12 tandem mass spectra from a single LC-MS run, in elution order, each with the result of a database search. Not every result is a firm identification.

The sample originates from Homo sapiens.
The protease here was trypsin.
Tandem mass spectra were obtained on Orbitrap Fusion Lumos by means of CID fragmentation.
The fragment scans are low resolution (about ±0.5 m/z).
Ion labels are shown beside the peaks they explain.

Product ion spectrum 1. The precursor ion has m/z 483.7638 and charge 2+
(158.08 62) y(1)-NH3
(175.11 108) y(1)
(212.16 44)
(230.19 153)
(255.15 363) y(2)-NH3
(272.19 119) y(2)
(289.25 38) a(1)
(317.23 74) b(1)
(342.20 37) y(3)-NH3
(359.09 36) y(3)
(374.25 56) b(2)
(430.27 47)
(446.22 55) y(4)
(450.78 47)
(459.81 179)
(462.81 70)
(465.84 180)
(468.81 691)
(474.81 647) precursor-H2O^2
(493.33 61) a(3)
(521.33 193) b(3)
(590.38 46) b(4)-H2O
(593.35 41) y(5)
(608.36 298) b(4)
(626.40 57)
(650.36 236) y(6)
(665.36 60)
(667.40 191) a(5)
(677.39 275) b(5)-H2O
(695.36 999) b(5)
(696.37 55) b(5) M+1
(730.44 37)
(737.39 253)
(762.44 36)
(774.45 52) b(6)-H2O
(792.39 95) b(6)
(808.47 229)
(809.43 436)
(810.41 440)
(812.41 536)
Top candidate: [+229.1629]-SGFSSPR
Confidence: 99%
Runners-up: none in contention

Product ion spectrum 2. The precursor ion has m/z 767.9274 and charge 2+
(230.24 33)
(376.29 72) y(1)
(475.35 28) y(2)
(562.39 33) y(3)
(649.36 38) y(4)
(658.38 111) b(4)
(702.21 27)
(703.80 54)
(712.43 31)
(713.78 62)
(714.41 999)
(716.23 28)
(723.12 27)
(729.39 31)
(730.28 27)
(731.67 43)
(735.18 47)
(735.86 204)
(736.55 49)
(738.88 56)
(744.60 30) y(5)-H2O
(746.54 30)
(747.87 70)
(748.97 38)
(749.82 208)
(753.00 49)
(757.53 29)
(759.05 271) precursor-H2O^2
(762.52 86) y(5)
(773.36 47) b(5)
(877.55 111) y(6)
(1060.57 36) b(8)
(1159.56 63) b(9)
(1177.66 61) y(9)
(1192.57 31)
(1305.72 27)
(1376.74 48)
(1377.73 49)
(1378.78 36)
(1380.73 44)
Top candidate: [+229.1629]-QGQDN[+0.9840]LSSVK[+229.1629]
Confidence: 99%
Runners-up: none in contention

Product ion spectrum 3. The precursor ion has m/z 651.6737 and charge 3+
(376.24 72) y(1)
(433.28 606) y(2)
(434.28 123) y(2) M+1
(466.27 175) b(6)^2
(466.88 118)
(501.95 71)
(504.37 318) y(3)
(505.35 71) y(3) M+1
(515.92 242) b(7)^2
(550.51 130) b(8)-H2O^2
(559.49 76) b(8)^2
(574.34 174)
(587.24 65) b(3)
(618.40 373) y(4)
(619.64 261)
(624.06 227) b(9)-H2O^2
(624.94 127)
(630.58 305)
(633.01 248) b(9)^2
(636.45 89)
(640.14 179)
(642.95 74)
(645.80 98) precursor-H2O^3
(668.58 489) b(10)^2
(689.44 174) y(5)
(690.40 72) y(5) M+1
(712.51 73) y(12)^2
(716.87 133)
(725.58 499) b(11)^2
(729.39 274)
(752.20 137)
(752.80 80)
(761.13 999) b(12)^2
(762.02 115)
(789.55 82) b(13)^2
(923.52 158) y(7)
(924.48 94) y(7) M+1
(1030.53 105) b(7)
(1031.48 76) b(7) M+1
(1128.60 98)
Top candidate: [+229.1629]-HYGPGW[+3.9949]VSM[+15.9949]ANAGK[+229.1629]
Confidence: 85%
Runners-up: something unlisted (confidence 15%)

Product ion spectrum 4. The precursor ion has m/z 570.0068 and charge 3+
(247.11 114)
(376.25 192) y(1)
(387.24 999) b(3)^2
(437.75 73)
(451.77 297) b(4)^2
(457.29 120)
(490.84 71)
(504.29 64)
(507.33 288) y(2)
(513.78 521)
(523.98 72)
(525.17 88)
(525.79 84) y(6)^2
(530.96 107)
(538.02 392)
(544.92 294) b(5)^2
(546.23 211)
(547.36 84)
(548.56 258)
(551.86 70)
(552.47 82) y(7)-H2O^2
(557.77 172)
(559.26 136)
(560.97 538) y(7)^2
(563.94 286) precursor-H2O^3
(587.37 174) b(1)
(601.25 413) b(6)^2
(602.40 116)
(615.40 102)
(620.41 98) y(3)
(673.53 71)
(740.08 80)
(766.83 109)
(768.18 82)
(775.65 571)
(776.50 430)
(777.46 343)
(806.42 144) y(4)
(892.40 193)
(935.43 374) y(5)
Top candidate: [+229.1629]-K[+229.1629]ADEWLMK[+229.1629]
Confidence: 99%
Runners-up: none in contention

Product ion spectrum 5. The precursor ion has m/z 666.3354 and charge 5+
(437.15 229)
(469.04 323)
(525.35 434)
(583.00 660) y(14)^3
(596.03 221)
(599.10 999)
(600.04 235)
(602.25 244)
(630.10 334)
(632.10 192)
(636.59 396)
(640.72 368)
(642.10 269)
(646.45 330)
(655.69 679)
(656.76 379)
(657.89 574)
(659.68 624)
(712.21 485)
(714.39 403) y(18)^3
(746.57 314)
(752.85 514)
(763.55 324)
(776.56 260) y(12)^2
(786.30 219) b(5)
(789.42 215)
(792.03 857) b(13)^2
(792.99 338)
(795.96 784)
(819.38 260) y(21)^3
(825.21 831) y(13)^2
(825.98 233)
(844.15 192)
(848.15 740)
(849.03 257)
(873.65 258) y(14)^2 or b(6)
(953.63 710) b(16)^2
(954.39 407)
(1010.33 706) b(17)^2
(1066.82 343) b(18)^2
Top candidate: [+229.1629]-IGEEQSAEDAEDGPPELLFIHGGHTAK[+229.1629], carrying a sodium ion in place of a proton (+21.982 Da) at an undetermined site
Confidence: 90%
Runners-up: none in contention

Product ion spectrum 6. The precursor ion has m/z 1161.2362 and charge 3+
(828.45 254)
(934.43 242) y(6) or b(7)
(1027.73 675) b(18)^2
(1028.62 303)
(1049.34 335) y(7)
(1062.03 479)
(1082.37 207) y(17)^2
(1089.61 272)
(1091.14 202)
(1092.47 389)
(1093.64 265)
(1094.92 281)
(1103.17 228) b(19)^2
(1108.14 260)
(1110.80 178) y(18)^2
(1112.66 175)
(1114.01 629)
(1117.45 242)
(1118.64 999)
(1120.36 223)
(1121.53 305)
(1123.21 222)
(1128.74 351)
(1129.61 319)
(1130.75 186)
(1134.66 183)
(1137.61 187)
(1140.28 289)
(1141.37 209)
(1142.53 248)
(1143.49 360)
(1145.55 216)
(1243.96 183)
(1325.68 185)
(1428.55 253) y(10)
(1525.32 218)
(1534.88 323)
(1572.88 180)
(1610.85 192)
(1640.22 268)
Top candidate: [+229.1629]-GADINYANVDGLTALHQAC[+47.9847]IDDNVDMVK[+229.1629]
Confidence: 35%
Runners-up: something unlisted (confidence 65%)

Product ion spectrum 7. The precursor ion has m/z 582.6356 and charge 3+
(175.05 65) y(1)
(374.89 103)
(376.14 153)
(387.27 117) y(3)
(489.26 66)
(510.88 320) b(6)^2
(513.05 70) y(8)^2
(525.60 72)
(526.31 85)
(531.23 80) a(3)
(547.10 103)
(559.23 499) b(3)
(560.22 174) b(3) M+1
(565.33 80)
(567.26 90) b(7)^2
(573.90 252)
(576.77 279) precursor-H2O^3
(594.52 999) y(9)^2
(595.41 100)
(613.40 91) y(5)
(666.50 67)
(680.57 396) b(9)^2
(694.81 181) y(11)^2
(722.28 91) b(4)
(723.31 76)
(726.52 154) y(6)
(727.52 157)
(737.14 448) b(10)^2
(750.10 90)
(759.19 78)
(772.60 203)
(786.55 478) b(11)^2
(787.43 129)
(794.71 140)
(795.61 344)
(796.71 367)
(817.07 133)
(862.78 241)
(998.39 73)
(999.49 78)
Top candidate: [+229.1629]-EAEYFELPELVR with a sodium ion in place of a proton (+21.982 Da) (unlocalised)
Confidence: 90%
Runners-up: none in contention

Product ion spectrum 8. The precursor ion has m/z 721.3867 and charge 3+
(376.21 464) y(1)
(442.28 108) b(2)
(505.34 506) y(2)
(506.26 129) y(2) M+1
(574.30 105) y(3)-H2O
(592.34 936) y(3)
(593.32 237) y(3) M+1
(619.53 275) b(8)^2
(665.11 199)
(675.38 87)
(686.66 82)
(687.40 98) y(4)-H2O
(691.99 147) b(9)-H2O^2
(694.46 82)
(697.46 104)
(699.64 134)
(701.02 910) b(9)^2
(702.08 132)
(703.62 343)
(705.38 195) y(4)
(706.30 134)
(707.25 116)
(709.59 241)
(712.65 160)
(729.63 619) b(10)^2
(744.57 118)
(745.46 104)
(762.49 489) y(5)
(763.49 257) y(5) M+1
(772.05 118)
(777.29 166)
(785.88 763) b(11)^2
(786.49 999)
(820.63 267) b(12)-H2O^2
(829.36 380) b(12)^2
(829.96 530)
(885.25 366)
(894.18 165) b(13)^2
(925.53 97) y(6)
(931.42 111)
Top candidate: [+229.1629]-IVSW[+3.9949]LEM[+15.9949]EYGLSEK[+229.1629]
Confidence: 75%
Runners-up: something unlisted (confidence 25%)

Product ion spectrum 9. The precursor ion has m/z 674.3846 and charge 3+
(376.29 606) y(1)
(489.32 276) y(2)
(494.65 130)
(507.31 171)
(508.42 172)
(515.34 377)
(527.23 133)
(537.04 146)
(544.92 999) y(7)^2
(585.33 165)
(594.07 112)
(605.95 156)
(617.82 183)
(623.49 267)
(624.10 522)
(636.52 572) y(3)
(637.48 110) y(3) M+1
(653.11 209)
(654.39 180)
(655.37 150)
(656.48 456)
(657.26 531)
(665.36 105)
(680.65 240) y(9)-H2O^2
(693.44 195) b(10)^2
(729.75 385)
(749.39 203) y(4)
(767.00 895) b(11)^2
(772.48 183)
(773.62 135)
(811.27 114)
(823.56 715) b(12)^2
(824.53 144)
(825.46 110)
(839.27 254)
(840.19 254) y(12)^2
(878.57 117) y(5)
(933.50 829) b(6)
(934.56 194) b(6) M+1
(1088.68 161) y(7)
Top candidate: [+229.1629]-LDEGW[+3.9949]VPLEIM[+15.9949]IK[+229.1629]
Confidence: 80%
Runners-up: something unlisted (confidence 20%)

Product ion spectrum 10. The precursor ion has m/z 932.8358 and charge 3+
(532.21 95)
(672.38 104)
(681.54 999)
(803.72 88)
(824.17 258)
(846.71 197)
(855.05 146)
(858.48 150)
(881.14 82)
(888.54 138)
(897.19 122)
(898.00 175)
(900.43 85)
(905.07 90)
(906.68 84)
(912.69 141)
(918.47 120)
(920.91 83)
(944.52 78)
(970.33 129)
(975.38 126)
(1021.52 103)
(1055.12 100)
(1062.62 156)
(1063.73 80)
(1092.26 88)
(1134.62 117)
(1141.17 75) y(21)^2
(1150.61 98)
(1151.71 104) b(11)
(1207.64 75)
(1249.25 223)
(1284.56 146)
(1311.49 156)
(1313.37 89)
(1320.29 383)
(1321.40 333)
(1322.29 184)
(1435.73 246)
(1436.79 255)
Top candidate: [+229.1629]-TSPAPGGPAGEGPLQSLTC[+57.0215]LIGEK[+229.1629] selected as M+1
Confidence: 50%
Runners-up: [+229.1629]-TSPAPGGPAGEGPLQ[+0.9840]SLTC[+57.0215]LIGEK[+229.1629] (confidence 5%); [+229.1629]-TPLMYC[+57.0215]VLADRLDC[+57.0215]ADALLK[+229.1629] (confidence 5%); something unlisted (confidence 40%)

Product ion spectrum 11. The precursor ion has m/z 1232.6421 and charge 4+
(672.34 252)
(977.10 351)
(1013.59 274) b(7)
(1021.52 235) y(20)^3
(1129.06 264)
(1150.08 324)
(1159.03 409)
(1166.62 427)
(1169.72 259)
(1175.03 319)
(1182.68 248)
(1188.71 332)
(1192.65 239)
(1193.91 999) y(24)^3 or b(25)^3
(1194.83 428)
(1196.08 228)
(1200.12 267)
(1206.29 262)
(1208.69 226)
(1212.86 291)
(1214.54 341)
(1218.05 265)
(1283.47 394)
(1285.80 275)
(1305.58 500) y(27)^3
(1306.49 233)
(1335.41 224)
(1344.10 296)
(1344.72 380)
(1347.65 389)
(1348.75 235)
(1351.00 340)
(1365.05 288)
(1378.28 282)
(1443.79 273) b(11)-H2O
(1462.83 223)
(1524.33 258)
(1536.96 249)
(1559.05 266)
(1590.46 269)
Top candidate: [+229.1629]-EALIEIDYGDLC[+57.0215]EDLK[+229.1629]DAQAEEEIK[+229.1629]QEMNTLQQK[+229.1629] selected as M+1
Confidence: 40%
Runners-up: something unlisted (confidence 60%)

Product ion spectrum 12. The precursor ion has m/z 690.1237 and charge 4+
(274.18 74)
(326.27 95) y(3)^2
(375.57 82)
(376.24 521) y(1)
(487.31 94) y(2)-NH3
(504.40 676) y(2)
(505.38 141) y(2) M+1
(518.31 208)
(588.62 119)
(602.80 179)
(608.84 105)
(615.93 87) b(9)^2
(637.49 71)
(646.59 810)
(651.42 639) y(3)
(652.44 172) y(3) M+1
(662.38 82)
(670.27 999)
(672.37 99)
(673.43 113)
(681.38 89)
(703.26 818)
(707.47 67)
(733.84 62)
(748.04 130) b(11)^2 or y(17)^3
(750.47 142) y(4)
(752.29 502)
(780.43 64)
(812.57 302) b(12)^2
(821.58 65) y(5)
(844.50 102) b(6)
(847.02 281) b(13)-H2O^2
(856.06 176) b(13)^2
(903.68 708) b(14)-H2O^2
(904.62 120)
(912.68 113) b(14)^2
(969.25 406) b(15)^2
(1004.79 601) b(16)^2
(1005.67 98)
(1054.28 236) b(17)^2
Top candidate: [+229.1629]-ISSPTETERC[+47.9847]IESLIAVFQK[+229.1629]
Confidence: 85%
Runners-up: something unlisted (confidence 15%)